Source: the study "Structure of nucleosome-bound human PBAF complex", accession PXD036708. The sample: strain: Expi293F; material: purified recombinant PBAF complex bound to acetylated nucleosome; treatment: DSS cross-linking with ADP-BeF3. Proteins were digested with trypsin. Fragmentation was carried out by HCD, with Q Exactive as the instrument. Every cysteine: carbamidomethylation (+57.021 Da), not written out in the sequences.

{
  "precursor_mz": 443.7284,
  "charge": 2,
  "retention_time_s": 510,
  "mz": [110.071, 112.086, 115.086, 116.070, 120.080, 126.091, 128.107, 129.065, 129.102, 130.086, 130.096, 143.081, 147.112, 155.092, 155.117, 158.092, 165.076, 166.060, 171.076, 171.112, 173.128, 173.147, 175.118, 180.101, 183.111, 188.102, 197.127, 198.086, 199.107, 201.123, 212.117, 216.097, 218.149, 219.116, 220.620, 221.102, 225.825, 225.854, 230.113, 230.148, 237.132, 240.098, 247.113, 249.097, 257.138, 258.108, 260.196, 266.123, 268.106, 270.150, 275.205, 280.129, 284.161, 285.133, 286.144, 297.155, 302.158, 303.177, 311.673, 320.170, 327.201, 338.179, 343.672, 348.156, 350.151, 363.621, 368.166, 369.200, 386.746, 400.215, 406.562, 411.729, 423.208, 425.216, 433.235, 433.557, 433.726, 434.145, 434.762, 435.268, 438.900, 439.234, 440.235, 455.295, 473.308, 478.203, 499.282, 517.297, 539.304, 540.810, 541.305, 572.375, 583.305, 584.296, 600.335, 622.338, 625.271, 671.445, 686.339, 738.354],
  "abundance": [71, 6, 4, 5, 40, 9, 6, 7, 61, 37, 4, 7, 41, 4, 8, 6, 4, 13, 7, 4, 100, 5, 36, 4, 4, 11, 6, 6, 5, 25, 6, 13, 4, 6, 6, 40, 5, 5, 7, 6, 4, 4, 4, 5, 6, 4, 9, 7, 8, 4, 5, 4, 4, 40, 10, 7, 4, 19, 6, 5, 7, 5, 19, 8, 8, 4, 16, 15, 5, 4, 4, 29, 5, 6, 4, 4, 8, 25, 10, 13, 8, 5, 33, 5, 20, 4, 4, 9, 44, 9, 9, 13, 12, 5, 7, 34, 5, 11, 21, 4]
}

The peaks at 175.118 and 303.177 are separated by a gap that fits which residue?
Delta = 128.059; match: glutamine (Q) (residue mass 128.059).

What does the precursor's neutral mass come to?
In daltons, 885.442, from (m/z − 1.00728) × 2.

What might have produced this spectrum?
SLM[Oxidation]VHQR
Posterior probability: 99%

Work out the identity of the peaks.
- y1, 175.118
- y2, 303.177
- y3, 440.235
- y4, 539.304
- y5, 686.339
- y5++, 343.672
- y6++, 400.215
- b2, 201.123
- b3, 348.156
- y1-NH3, 158.092
- y3-NH3, 423.208
- y5-CH4SO, 622.338
- y5-CH4SO++, 311.673
- b2-H2O, 183.111
- b3-CH4SO, 284.161
- a2, 173.128
- precursor-CH4SO++, 411.729
- Imm-H, 110.071
- Imm-R-NH3, 112.086

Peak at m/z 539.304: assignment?
That peak, m/z 539.304, is y4: the last 4 residues (VHQR), charge 1+.

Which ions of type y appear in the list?
y1, y2, y3, y4, y5 and y6.